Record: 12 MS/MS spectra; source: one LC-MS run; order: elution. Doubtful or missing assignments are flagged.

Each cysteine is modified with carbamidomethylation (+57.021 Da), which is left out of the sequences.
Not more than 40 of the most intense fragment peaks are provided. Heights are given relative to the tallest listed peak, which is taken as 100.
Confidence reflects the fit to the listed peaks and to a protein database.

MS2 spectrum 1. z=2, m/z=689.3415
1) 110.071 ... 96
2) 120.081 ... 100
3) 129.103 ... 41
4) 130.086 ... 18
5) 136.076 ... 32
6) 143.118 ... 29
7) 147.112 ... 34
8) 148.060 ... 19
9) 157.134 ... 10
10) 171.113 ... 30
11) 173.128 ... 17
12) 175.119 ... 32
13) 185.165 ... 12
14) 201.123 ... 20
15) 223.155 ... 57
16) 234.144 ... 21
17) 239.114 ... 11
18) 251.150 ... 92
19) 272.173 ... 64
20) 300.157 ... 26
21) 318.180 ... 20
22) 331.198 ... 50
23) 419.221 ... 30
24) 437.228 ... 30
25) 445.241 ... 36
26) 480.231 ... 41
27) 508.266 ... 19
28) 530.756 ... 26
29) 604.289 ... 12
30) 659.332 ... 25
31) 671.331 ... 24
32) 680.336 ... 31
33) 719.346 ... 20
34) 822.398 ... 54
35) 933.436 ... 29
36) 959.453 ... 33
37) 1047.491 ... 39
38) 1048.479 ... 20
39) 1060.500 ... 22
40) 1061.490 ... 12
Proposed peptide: GLFTHYVDNPSK (confident)
Monoisotopic mass: 1376.6725 Da | Observed mass: 1376.668 Da
Peak labels: 110.071 [immonium H] | 120.081 [immonium F] | 129.103 [y1-H2O] | 130.086 [y1-NH3] | 136.076 [immonium Y] | 143.118 [a2] | 147.112 [y1] | 171.113 [b2] | 234.144 [y2] | 239.114 [internal-TH] | 318.180 [b3] | 331.198 [y3] | 419.221 [b4] | 445.241 [y4] | 480.231 [y8 2+] | 530.756 [y9 2+] | 604.289 [y10 2+] | 659.332 [y6] | 680.336 [p-H2O 2+] | 719.346 [b6] | 822.398 [y7] | 933.436 [b8] | 959.453 [y8] | 1047.491 [b9] | 1060.500 [y9]

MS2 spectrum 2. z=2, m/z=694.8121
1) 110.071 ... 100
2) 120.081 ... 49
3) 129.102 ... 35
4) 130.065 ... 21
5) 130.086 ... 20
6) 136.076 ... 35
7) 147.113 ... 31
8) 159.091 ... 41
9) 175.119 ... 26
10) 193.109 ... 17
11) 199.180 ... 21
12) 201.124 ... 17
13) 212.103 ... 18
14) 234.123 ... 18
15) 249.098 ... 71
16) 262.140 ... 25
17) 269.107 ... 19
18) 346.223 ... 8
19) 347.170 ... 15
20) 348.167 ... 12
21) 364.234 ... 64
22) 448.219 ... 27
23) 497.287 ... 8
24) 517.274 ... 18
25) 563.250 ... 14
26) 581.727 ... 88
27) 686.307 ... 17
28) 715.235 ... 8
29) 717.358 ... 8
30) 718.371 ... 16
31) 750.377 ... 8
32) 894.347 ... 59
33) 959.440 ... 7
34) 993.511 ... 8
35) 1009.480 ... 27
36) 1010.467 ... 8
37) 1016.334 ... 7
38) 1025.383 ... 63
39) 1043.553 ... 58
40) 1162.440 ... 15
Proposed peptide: LLHMSEDDWDK (confident)
Monoisotopic mass: 1387.6078 Da | Observed mass: 1387.610 Da
Peak labels: 110.071 [immonium H] | 129.102 [y1-H2O] | 130.086 [y1-NH3] | 147.113 [y1] | 159.091 [immonium W] | 199.180 [a2] | 262.140 [y2] | 269.107 [internal-HM] | 346.223 [b3-H2O] | 347.170 [b6-H2O 2+] | 364.234 [b3] | 448.219 [y3] | 563.250 [y4] | 581.727 [y9 2+] | 894.347 [y7] | 1025.383 [y8] | 1162.440 [y9]

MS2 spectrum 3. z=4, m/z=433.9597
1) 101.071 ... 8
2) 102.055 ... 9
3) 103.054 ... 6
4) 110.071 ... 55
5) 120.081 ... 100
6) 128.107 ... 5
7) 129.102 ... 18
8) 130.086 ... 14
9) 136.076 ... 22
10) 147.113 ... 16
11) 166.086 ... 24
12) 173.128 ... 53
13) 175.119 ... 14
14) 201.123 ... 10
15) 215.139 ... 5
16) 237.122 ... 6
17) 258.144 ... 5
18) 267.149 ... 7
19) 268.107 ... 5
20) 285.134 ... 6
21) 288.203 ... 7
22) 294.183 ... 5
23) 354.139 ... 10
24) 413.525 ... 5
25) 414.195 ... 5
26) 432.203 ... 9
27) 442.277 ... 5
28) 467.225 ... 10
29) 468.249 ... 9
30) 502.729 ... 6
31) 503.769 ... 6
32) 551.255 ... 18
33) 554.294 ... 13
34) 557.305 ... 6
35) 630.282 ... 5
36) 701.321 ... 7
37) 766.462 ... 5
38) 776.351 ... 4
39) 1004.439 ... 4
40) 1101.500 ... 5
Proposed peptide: TVFFHPPMHEYAEK (fairly confident)
Monoisotopic mass: 1731.8079 Da | Observed mass: 1731.810 Da
Peak labels: 102.055 [immonium E] | 110.071 [immonium H] | 120.081 [immonium F] | 129.102 [y1-H2O] | 130.086 [y1-NH3] | 136.076 [immonium Y] | 147.113 [y1] | 173.128 [a2] | 201.123 [b2] | 258.144 [y2-H2O] | 285.134 [internal-FH] | 413.525 [y10 3+] | 432.203 [internal-FFH] | 502.729 [y8 2+] | 551.255 [y9 2+] | 776.351 [y6] | 1101.500 [y9]

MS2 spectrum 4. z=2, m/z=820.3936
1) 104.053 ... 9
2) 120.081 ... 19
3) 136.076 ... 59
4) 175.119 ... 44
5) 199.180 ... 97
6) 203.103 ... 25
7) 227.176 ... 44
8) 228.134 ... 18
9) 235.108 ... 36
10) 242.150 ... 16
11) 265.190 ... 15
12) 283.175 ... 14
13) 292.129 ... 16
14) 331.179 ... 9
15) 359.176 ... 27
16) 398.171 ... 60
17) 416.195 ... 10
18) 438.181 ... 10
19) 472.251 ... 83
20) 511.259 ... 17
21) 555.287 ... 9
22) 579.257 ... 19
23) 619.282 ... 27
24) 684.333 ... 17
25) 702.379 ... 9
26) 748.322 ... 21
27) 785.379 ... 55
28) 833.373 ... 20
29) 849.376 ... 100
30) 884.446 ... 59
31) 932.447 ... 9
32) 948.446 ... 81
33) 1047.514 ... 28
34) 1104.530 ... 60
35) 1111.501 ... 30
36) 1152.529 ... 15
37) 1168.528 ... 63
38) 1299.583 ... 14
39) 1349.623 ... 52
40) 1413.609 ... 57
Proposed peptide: ILGGMGYVTEM[Oxidation]PAER (confident)
Monoisotopic mass: 1638.7746 Da | Observed mass: 1638.773 Da
Peak labels: 104.053 [immonium M] | 136.076 [immonium Y] | 175.119 [y1] | 199.180 [a2] | 227.176 [b2] | 228.134 [internal-LGG] | 359.176 [internal-LGGM] | 416.195 [y7-H2O 2+] | 472.251 [b5] | 555.287 [y5-CH4SO] | 619.282 [y5] | 684.333 [y6-CH4SO] | 748.322 [y6] | 785.379 [y7-CH4SO] | 849.376 [y7] | 884.446 [y8-CH4SO] | 948.446 [y8] | 1047.514 [y9-CH4SO] | 1104.530 [y10-CH4SO] | 1111.501 [y9] | 1168.528 [b11] | 1299.583 [y11] | 1413.609 [y13]

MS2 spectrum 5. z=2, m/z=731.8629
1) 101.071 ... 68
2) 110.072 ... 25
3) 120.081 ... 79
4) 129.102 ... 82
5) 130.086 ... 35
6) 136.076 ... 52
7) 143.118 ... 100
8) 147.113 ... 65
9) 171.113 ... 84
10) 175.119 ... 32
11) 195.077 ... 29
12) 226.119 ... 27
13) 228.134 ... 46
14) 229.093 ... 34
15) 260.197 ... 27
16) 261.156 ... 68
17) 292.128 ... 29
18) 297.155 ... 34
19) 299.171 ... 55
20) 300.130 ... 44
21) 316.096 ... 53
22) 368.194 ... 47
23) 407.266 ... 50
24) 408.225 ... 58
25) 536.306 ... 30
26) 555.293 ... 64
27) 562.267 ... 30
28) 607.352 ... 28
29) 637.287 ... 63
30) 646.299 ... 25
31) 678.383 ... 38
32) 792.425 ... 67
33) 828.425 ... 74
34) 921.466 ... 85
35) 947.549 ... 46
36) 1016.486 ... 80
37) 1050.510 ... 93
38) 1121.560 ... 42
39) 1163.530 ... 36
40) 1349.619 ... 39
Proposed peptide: IGGNAEENAAEFLK (confident)
Monoisotopic mass: 1461.7100 Da | Observed mass: 1461.711 Da
Peak labels: 120.081 [immonium F] | 129.102 [y1-H2O] | 130.086 [y1-NH3] | 143.118 [a2] | 147.113 [y1] | 171.113 [b2] | 228.134 [b3] | 229.093 [internal-GGN] | 260.197 [y2] | 300.130 [internal-GGNA] | 407.266 [y3] | 536.306 [y4] | 678.383 [y6] | 792.425 [y7] | 921.466 [y8] | 1050.510 [y9]

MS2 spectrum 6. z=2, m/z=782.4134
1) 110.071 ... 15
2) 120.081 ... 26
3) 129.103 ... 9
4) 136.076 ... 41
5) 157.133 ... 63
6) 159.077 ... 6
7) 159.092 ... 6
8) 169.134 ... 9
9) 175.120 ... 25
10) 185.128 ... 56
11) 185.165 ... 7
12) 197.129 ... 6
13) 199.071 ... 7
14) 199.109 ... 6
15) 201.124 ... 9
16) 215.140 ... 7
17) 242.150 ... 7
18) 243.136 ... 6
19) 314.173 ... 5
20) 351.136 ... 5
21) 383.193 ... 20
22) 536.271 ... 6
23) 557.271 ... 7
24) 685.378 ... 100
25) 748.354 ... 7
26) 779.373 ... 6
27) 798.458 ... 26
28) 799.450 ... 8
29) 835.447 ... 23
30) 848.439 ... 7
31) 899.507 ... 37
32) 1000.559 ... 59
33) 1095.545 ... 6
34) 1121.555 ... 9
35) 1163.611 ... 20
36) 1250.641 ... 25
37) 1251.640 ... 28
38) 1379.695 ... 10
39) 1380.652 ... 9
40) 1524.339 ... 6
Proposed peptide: ALESYTTLPYHLR (confident)
Monoisotopic mass: 1562.8093 Da | Observed mass: 1562.812 Da
Peak labels: 110.071 [immonium H] | 136.076 [immonium Y] | 157.133 [a2] | 175.120 [y1] | 185.128 [b2] | 197.129 [internal-TL-H2O] | 215.140 [internal-TL] | 243.136 [internal-LE] | 314.173 [b3] | 383.193 [b4-H2O] | 685.378 [y5] | 748.354 [b7-H2O] | 798.458 [y6] | 899.507 [y7] | 1000.559 [y8] | 1121.555 [b10-H2O] | 1163.611 [y9] | 1250.641 [y10] | 1251.640 [y10 isotope] | 1379.695 [y11]

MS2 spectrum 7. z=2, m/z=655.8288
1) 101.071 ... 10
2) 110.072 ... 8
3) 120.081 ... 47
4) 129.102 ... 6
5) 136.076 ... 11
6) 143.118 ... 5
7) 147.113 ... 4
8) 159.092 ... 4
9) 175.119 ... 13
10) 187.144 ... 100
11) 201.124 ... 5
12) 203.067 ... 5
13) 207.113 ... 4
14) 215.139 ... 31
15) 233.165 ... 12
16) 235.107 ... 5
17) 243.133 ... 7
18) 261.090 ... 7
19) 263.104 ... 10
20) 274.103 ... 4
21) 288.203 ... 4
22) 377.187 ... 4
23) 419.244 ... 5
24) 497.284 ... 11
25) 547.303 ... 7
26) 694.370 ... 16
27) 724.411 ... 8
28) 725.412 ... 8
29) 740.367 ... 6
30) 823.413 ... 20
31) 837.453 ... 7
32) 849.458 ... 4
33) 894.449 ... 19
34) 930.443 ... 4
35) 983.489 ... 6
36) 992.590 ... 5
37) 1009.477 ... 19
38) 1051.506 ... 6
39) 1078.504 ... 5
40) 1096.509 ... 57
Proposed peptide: TLSN[Deamidated]AEFQMLR (fairly confident)
Monoisotopic mass: 1309.6336 Da | Observed mass: 1309.643 Da
Peak labels: 101.071 [immonium Q] | 120.081 [immonium F] | 175.119 [y1] | 187.144 [a2] | 201.124 [internal-LS] | 203.067 [internal-SN[Deamidated]] | 215.139 [b2] | 274.103 [internal-SN[Deamidated]A] | 288.203 [y2] | 419.244 [y3] | 547.303 [y4] | 694.370 [y5] | 823.413 [y6] | 894.449 [y7] | 1009.477 [y8] | 1078.504 [y9-H2O] | 1096.509 [y9]

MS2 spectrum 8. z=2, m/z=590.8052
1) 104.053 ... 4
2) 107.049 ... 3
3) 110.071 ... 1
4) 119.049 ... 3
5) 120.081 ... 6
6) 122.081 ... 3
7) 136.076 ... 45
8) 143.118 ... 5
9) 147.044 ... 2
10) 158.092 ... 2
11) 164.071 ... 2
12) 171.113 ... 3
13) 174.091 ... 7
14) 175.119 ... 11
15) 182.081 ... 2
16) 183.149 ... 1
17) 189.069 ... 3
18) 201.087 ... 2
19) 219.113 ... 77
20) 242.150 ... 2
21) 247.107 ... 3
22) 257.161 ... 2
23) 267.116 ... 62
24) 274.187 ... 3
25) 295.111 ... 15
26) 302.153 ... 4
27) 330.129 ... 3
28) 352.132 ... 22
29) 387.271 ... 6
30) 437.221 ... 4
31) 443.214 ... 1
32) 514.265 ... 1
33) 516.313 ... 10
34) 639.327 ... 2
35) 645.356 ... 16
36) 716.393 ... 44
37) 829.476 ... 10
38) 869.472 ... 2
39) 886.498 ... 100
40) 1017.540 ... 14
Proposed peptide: YMGLAEELVR (confident)
Monoisotopic mass: 1179.5958 Da | Observed mass: 1179.596 Da
Peak labels: 104.053 [immonium M] | 136.076 [immonium Y] | 143.118 [internal-GL-CO] | 158.092 [y1-NH3] | 171.113 [internal-GL] | 175.119 [y1] | 189.069 [internal-MG] | 201.087 [internal-AE] | 242.150 [internal-GLA] | 257.161 [y2-NH3] | 267.116 [a2] | 274.187 [y2] | 295.111 [b2] | 302.153 [internal-MGL] | 330.129 [internal-AEE] | 352.132 [b3] | 387.271 [y3] | 443.214 [internal-LAEE] | 516.313 [y4] | 645.356 [y5] | 716.393 [y6] | 829.476 [y7] | 869.472 [y8-NH3] | 886.498 [y8] | 1017.540 [y9]

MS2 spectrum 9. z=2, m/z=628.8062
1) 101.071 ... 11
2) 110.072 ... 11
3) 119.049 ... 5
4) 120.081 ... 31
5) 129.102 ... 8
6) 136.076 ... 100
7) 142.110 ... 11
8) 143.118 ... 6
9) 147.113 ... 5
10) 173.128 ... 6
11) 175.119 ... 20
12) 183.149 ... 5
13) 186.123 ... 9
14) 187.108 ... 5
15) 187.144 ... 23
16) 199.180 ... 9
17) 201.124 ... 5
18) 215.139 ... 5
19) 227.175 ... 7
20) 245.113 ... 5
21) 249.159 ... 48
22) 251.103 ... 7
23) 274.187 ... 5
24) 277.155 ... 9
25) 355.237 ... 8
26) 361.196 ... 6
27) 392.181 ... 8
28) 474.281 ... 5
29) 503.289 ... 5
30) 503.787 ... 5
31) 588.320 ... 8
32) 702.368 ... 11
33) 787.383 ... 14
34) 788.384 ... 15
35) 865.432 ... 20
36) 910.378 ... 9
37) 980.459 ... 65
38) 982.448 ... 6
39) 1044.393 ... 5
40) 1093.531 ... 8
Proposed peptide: YLDYNNLWR (confident)
Monoisotopic mass: 1255.5986 Da | Observed mass: 1255.598 Da
Peak labels: 136.076 [immonium Y] | 175.119 [y1] | 249.159 [a2] | 277.155 [b2] | 361.196 [y2] | 392.181 [b3] | 474.281 [y3] | 588.320 [y4] | 702.368 [y5] | 865.432 [y6] | 980.459 [y7] | 1093.531 [y8]

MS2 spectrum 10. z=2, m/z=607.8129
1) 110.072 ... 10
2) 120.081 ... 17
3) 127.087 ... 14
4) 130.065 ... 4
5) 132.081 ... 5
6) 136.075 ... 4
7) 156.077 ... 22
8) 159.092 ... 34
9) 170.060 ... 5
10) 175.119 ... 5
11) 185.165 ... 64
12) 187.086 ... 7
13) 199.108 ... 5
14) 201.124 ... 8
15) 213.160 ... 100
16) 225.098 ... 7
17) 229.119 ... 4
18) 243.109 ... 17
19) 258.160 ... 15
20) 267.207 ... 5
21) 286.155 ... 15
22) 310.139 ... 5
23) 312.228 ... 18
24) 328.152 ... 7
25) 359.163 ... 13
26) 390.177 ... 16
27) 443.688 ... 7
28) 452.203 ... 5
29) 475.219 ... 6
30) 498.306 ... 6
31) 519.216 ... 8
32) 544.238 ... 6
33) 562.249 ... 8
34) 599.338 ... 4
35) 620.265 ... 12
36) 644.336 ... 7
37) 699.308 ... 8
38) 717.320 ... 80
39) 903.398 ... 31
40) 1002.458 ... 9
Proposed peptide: VLVWPTEFSH (confident)
Monoisotopic mass: 1213.6132 Da | Observed mass: 1213.611 Da
Peak labels: 110.072 [immonium H] | 120.081 [immonium F] | 156.077 [y1] | 159.092 [immonium W] | 185.165 [a2] | 199.108 [internal-PT] | 213.160 [b2] | 225.098 [y2-H2O] | 243.109 [y2] | 258.160 [internal-VW-CO] | 286.155 [internal-VW] | 310.139 [internal-PTE-H2O] | 312.228 [b3] | 328.152 [internal-PTE] | 359.163 [y6 2+] | 390.177 [y3] | 452.203 [y7 2+] | 475.219 [internal-PTEF] | 498.306 [b4] | 519.216 [y4] | 562.249 [internal-PTEFS] | 620.265 [y5] | 699.308 [y6-H2O] | 717.320 [y6] | 903.398 [y7] | 1002.458 [y8]

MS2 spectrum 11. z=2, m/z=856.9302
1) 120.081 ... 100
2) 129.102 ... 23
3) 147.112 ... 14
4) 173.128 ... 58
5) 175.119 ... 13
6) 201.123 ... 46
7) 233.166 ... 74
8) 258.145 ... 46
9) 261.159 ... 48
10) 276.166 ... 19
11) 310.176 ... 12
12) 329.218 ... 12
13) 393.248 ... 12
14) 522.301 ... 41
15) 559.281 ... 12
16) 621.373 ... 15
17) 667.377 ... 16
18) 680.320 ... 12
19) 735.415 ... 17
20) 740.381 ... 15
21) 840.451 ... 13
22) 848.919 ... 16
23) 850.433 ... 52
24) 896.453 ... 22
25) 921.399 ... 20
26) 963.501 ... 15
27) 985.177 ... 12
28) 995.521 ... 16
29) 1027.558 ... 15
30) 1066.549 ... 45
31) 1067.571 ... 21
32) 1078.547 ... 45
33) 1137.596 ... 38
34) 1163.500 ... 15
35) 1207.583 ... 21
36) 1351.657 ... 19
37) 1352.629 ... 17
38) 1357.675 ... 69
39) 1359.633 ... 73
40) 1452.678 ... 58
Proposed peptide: LFTGSEDLDNVFVTR (confident)
Monoisotopic mass: 1711.8417 Da | Observed mass: 1711.846 Da
Peak labels: 120.081 [immonium F] | 173.128 [internal-VT-CO] | 175.119 [y1] | 201.123 [internal-VT] | 233.166 [a2] | 261.159 [b2] | 276.166 [y2] | 522.301 [y4] | 621.373 [y5] | 735.415 [y6] | 850.433 [y7] | 1078.547 [y9] | 1207.583 [y10] | 1351.657 [y12] | 1452.678 [y13]

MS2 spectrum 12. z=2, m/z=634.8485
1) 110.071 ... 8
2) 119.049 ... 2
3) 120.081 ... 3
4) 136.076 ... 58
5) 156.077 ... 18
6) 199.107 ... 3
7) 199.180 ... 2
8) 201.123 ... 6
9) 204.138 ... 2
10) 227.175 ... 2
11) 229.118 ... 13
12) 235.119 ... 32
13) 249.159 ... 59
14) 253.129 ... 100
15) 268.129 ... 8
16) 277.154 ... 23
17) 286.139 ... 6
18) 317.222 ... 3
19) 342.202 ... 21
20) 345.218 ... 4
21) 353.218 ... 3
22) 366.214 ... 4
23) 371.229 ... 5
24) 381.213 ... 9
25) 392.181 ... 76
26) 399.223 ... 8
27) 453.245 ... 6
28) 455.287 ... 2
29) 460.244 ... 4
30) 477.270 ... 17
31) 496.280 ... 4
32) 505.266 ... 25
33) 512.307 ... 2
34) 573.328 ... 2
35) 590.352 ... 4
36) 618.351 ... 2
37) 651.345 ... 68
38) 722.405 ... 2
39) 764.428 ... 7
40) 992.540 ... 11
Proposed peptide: YIDLIPTSLPH (tentative) or YIDLLPTSLPH (tentative)
Observed mass: 1267.682 Da
Peak labels (top candidate): 110.071 [immonium H] | 136.076 [immonium Y] | 156.077 [y1] | 199.107 [internal-PT] | 199.180 [internal-LI-CO] | 201.123 [internal-SL] | 227.175 [internal-LI] | 229.118 [internal-ID] | 235.119 [y2-H2O] | 249.159 [a2] | 253.129 [y2] | 268.129 [internal-PTS-H2O] | 277.154 [b2] | 286.139 [internal-PTS] | 342.202 [internal-IDL] | 366.214 [y3] | 392.181 [b3] | 399.223 [internal-IPTS] | 453.245 [y4] | 455.287 [internal-IDLI] | 477.270 [a4] | 505.266 [b4] | 590.352 [a5] | 618.351 [b5] | 651.345 [y6] | 764.428 [y7] | 992.540 [y9]

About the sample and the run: The sample was prepared from Homo sapiens. Conditions of this sample: method: Q Exactive, LC-MS/MS. The technique used to fragment the peptides was HCD.